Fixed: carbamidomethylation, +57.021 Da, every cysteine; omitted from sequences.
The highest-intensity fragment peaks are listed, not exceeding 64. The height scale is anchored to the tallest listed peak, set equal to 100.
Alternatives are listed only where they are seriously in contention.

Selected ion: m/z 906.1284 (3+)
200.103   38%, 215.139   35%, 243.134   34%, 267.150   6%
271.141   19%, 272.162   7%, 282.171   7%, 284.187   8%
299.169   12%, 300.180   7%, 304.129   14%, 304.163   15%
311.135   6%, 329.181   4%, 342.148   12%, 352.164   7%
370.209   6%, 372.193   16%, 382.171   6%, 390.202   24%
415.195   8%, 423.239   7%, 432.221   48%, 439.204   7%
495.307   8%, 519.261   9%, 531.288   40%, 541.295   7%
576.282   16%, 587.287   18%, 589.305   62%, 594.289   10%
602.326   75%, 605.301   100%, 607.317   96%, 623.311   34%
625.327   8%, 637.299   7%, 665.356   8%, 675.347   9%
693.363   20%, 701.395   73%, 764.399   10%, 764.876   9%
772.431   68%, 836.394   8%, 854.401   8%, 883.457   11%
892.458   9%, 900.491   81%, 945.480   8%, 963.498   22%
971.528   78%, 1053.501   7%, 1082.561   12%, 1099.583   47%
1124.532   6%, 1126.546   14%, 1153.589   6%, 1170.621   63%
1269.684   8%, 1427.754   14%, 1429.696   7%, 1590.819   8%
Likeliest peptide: EIFFGVAQAYYGTVAQAQAVAVQER, 0.99
Modified residues: none
Intensity explained: 68%
Backbone bonds with an ion: 20 of 24
From protein: Outer membrane efflux protein domain protein (MXAN_6487, Q1CYB4)
Position in protein: 134-158
Observed mass: 2715.363 Da
Ion assignments:
- 304.163: y2+ +ER
- 432.221: y3+ +Q
- 531.288: y4+ +V
- 602.326: y5+ +A
- 701.395: y6+ +V
- 772.431: y7+ +A
- 900.491: y8+ +Q
- 971.528: y9+ +A
- 1099.583: y10+ +Q
- 1170.621: y11+ +A
- 1269.684: y12+ +V
- 1427.754: y14+ +GT
- 1590.819: y15+ +Y
- 243.134: b2+ +EI
- 390.202: b3+ +F
- 594.289: b5+ +FG
- 693.363: b6+ +V
- 764.399: b7+ +A
- 892.458: b8+ +Q
- 963.498: b9+ +A
- 1126.546: b10+ +Y
- 415.195: y3-NH3+
- 883.457: y8-NH3+
- 1082.561: y10-NH3+
- 541.295: y10-H2O++
- 1153.589: y11-NH3+
- 372.193: b3-H2O+
- 519.261: b4-H2O+
- 576.282: b5-H2O+
- 675.347: b6-H2O+
- 945.480: b9-H2O+
- 1429.696: b13-H2O+
- 215.139: a2+
- 200.103: int. AQ
- 271.141: int. AQA
- 272.162: int. TVA
- 299.169: int. VAQ
- 329.181: int. GTVA
- 352.164: int. FFG
- 370.209: int. VAQA

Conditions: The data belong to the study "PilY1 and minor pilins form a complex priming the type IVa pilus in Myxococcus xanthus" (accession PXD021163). Sample from Myxococcus xanthus DK 1622. Sample details: strain: DK1622 derivative. Protease: trypsin. Measured on Q Exactive.